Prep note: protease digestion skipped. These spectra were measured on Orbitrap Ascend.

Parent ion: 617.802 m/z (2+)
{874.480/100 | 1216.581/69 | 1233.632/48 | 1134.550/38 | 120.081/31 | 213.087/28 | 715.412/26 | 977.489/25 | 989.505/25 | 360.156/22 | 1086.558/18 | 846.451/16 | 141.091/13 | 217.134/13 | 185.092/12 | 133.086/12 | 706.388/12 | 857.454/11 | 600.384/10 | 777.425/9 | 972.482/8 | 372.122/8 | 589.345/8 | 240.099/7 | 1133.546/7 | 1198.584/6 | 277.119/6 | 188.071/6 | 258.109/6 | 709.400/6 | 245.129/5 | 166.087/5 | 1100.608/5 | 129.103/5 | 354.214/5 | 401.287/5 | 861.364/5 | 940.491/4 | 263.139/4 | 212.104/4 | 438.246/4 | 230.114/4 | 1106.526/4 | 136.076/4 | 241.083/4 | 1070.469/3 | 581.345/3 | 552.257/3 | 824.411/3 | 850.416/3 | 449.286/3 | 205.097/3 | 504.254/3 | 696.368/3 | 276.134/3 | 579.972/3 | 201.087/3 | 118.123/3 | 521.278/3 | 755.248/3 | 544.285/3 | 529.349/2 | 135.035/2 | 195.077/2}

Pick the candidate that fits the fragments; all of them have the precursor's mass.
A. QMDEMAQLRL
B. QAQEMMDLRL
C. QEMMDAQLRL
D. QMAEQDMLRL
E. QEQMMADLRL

Answer: C
Compare the matched b and y ions: 5 for A, 3 for B, 9 for C, 3 for D and 5 for E.

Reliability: secure
Peaks accounted for: y6 715.412; y8 977.489; y7 846.451; y5 600.384; b3-NH3 372.122; b2-H2O 240.099; b2 258.109; y3 401.287; a2 230.114; y9 1106.526; b2-NH3 241.083; b9++ 552.257; y4 529.349
Probably co-isolated: FPDPAGKLNQF (2+, m/z 617.32): y1 166.087; b2 245.129; b3 360.156; y6 706.388; y7 777.425; y8 874.480; b9 940.491; y9 989.505; y10 1086.558